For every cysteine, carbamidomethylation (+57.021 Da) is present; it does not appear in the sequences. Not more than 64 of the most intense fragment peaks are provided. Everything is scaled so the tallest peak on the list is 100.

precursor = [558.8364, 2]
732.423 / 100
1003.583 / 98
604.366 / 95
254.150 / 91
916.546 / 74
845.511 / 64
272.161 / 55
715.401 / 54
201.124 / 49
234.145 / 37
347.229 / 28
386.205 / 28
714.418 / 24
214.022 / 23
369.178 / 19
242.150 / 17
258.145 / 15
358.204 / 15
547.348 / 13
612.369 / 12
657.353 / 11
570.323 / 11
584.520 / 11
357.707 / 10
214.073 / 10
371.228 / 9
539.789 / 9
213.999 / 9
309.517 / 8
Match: ISALQGK[Lactyl]LSK
Conf.: fair, 75%
Fragment matches: 234.145: y(2) | 347.229: y(3) | 547.348: y(4) | 604.366: y(5) | 732.423: y(6) | 845.511: y(7) | 916.546: y(8) | 1003.583: y(9) | 201.124: b(2) | 272.161: b(3) | 570.323: b(6) | 714.418: y(6)-H2O | 715.401: y(6)-NH3 | 358.204: y(6)-NH3 2+ | 254.150: b(3)-H2O | 242.150: LQ internal | 258.145: GK[Lactyl] internal | 371.228: GK[Lactyl]L internal | 386.205: QGK[Lactyl] internal

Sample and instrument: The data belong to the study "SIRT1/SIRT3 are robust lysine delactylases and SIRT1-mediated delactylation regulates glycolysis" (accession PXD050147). organism=Homo sapiens. Recorded for this sample: strain: HepG2; material: cells; health: hepatoblastoma; genotype: SIRT1 knockout; extract: lysine lactylation peptide enrichment (pan anti-Kla). Enzyme: trypsin. Note that the data were acquired on Q Exactive HF with HCD fragmentation.